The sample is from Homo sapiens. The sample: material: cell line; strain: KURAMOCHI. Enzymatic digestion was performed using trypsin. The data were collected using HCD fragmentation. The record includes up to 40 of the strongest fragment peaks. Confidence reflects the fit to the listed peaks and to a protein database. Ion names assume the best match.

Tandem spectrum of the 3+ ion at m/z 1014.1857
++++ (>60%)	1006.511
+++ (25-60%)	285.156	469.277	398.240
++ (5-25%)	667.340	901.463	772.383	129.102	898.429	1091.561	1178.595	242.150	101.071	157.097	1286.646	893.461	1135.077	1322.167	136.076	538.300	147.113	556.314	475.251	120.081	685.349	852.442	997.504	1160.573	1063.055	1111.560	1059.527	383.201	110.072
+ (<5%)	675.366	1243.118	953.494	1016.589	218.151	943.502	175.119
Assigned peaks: 147.11 is y1+, 218.15 is y2+, 475.25 is y4+, 675.37 is y6+, 901.46 is y8+, 1059.53 is y10+, 1160.57 is y11+, 893.46 is y16++, 1006.51 is y18++, 1063.06 is y19++, 1091.56 is y20++, 1135.08 is y21++, 1178.60 is y22++, 1243.12 is y23++, 157.10 is b1+, 285.16 is b2+, 398.24 is b3+, 469.28 is b4+, 556.31 is b5+, 685.35 is b6+, 772.38 is b7+, 997.50 is y18-H2O++, 538.30 is b5-H2O+, 667.34 is b6-H2O+, 898.43 is b9-H2O+, 129.10 is a1+, 242.15 is int. QI, 383.20 is int. PER, 101.07 is imm(Q)
Potential peptides:
1. [Carbamyl]-IQIASESSGIPERPC[Carbamidomethyl]VLTGTPESIEQAK (prob. 99%)
Modified residues: carbamylation on the N-terminus and carbamidomethylation on C15 | Chemical formula: C128H214N36O47S | Calculated monoisotopic mass: 3039.5183 Da | Backbone bonds with an ion: 18 of 27 | Protein: Far upstream element-binding protein 3 (FUBP3, Q96I24) | Measured neutral mass: 3039.535 Da | Residues the ladder does not order: P11-E12, R13-L17, G19-T20, P21-E22, S23-I24, E25-Q26